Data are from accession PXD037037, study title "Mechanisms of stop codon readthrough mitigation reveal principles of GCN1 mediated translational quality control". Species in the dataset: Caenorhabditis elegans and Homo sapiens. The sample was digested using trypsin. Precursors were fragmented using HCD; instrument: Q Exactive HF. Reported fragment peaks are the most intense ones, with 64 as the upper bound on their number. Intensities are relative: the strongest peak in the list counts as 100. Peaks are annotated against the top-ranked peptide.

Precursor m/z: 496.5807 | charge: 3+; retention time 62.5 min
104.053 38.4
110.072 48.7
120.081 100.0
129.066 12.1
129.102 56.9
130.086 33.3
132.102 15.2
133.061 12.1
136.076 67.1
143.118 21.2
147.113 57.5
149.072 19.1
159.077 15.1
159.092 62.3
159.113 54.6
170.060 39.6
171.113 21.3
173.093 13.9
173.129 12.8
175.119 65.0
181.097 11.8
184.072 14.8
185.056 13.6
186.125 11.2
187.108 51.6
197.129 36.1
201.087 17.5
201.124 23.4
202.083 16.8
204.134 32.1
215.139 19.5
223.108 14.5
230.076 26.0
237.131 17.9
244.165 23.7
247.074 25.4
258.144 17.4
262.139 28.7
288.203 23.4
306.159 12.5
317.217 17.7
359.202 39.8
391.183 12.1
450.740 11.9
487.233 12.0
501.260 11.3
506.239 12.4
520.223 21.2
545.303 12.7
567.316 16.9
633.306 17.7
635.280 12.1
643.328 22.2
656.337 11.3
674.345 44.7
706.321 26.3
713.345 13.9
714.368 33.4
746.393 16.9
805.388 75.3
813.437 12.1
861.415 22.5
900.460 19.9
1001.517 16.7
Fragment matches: {"175.119": "y_1 +R", "359.202": "y_3 +PS", "643.328": "y_5 +FH", "714.368": "y_6 +A", "813.437": "y_7 +V", "900.460": "y_8 +S", "450.740": "y_8 2+", "1001.517": "y_9 +T", "501.260": "y_9 2+", "230.076": "b_2 +ND", "202.083": "a_2", "258.144": "int SAV", "110.072": "imm. H", "120.081": "imm. F"}
Putative peptide: NDSAVTSVAFHPSR
Confidence: firm
Next best: none
PTMs: none
Elemental formula: C63H98N20O22
Matched intensity: 26%
Bond coverage: 8 of 13
Protein match: Striatin N-terminal domain-containing protein (cash-1, A0A486WY88)
Location: 648-661
Organism: Caenorhabditis elegans
Observed mass: 1486.720 Da
Order taken from the database: N1-D2, S3-V5, F10-H11, P12-S13